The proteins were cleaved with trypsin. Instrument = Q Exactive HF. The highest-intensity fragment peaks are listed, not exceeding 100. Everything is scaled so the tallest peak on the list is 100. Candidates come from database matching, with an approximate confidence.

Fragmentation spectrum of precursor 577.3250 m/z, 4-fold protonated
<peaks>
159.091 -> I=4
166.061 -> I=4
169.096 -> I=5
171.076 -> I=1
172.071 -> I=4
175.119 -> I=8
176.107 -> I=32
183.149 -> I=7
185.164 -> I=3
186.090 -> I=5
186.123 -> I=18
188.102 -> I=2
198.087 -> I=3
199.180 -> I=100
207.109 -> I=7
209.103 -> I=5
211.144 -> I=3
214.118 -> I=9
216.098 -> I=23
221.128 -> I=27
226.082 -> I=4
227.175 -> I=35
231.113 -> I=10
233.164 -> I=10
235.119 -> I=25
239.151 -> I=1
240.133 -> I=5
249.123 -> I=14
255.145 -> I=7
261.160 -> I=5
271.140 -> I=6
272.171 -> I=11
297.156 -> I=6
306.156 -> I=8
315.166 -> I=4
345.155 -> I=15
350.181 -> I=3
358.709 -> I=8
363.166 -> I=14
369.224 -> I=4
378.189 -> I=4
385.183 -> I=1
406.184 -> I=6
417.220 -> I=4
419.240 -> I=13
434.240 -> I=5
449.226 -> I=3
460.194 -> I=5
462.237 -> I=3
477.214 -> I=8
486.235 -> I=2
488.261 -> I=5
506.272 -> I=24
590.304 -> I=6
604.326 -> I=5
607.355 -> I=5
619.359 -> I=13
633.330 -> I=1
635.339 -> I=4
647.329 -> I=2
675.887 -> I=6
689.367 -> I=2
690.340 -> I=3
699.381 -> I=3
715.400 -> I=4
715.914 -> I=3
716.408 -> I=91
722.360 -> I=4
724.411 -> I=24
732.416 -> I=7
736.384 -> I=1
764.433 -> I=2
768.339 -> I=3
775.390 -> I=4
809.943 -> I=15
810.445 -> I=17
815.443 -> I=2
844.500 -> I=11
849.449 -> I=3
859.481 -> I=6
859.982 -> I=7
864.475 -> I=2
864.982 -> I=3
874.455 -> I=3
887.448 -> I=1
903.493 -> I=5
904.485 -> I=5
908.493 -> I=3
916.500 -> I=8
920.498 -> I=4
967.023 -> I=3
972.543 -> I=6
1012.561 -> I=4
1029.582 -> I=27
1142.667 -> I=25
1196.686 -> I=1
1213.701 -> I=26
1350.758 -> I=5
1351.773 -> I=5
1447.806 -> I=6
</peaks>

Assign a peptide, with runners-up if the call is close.
* IIFTNVGNPHALGQKPLSFPR | 99%

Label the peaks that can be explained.
internal GN (172.071); y1 (175.119); internal PL-CO (183.149); internal NV-CO (186.123); internal TN-CO (188.102); internal TN-H2O (198.087); a2 (199.180); internal HA (209.103); internal PL (211.144); internal NV (214.118); internal TN (216.098); internal FT-CO (221.128); b2 (227.175); internal FT-H2O (231.113); internal IF-CO (233.164); internal PH (235.119); internal FT (249.123); y2-NH3 (255.145); internal IF (261.160); internal NVG (271.140); y2 (272.171); internal TNV-H2O (297.156); internal PHA (306.156); internal TNV (315.166); internal FTN-H2O (345.155); y6^2 (358.709); internal FTN (363.166); internal NVGN (385.183); internal GNPH (406.184); y3 (419.240); internal FTNV (462.237); y4-H2O (488.261); y4 (506.272); y11^2 (607.355); y5 (619.359); y12^2 (675.887); y6-NH3 (699.381); y13-H2O^2 (715.400); y6 (716.408); y13^2 (724.411); y15^2 (809.943); y15^2 isotope (810.445); y7 (844.500); y17^2 (916.500); y18^2 (967.023); y9-NH3 (1012.561); y9 (1029.582); y10 (1142.667); y11-NH3 (1196.686); y11 (1213.701); y12 (1350.758); y13 (1447.806)

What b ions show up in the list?
b2.

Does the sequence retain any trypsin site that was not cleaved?
Zero missed sites.

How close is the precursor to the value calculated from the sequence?
The theoretical value, m/z 577.3247, yields a relative error of +0.6 ppm.